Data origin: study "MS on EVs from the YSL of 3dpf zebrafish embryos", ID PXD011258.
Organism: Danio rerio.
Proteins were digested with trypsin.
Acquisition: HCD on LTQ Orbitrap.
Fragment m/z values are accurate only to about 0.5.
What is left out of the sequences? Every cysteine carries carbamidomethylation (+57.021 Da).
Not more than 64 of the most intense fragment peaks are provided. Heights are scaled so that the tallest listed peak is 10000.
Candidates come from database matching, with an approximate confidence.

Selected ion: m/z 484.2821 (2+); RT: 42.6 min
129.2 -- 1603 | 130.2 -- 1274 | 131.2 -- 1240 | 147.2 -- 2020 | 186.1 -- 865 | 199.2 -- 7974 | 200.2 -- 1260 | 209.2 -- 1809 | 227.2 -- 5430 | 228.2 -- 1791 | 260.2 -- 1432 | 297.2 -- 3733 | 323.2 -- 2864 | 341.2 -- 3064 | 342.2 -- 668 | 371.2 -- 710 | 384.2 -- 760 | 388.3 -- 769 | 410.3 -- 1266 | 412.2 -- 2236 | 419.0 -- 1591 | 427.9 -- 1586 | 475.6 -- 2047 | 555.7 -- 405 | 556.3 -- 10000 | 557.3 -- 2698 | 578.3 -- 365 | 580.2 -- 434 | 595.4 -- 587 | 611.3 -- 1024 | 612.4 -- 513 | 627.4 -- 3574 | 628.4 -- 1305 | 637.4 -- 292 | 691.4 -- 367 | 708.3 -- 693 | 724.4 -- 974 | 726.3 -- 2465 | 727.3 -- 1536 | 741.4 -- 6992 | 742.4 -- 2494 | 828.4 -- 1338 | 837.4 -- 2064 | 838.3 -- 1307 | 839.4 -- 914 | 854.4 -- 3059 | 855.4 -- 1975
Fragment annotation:
- y(1)-H2O, 129.2
- y(1), 147.2
- a(2), 199.2
- b(2)-H2O, 209.2
- b(2), 227.2
- y(2), 260.2
- b(3)-H2O, 323.2
- b(3), 341.2
- a(4), 384.2
- y(3), 388.3
- b(4), 412.2
- precursor-H2O++, 475.6
- y(5), 556.3
- y(5) isotope, 557.3
- b(6), 580.2
- y(6), 627.4
- y(6) isotope, 628.4
- b(7)-NH3, 691.4
- b(7), 708.3
- y(7)-NH3, 724.4
- y(7), 741.4
- y(7) isotope, 742.4
- y(8), 828.4
Hits: {"(+26)-ISNAPAQIK": "70%"}
Observed mass: 966.550 Da